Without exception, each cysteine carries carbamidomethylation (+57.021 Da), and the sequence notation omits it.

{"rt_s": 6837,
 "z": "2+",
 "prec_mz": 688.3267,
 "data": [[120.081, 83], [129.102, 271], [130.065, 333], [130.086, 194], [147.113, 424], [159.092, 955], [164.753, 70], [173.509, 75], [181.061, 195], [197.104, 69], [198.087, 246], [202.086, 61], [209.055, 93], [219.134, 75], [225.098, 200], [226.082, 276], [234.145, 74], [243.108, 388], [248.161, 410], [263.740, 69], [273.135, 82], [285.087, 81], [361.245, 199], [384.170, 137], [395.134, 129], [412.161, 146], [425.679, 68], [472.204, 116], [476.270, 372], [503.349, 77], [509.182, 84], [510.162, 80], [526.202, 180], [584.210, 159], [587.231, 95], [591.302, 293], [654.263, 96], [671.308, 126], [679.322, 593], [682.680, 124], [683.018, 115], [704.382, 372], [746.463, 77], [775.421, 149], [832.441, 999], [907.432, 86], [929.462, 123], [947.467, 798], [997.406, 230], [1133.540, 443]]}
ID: QNWDGALDDLTK (confidence 99%)
Formula: C59H90N16O22 | Precursor mass error: -2.0 ppm | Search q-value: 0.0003 | From protein: Eukaryotic translation initiation factor 3 subunit E (LOC113502235, A0A7E5WFR3) | Taxon: Trichoplusia ni | Peptide ends: one end was not made by the enzyme | Order not fixed by the main ion series: Q1-N2
Fragment matches: [(832.441, "y8"), (159.092, "immonium W"), (947.467, "y9"), (679.322, "precursor-H2O 2+"), (1133.540, "y10"), (147.113, "y1"), (248.161, "y2"), (243.108, "b2"), (704.382, "y6"), (476.270, "y4"), (591.302, "y5"), (226.082, "b2-NH3"), (129.102, "y1-H2O"), (997.406, "b9-H2O"), (225.098, "b2-H2O"), (361.245, "y3"), (130.086, "y1-NH3"), (526.202, "b4-H2O"), (584.210, "b5-NH3"), (775.421, "y7"), (412.161, "b3-NH3"), (929.462, "y9-H2O"), (654.263, "b6-H2O")]

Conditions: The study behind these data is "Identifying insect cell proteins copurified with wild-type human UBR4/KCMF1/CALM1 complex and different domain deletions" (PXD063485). Species sampled: Trichoplusia ni. Experimental condition: strain: High Five cells; material: purified recombinant human UBR4/KCMF1/CALM1 complex with copurified insect proteins; extract: HisTrap affinity and size-exclusion purification. Enzyme used for proteolysis: trypsin. Instrument: Orbitrap Exploris 480 (fragmentation by HCD).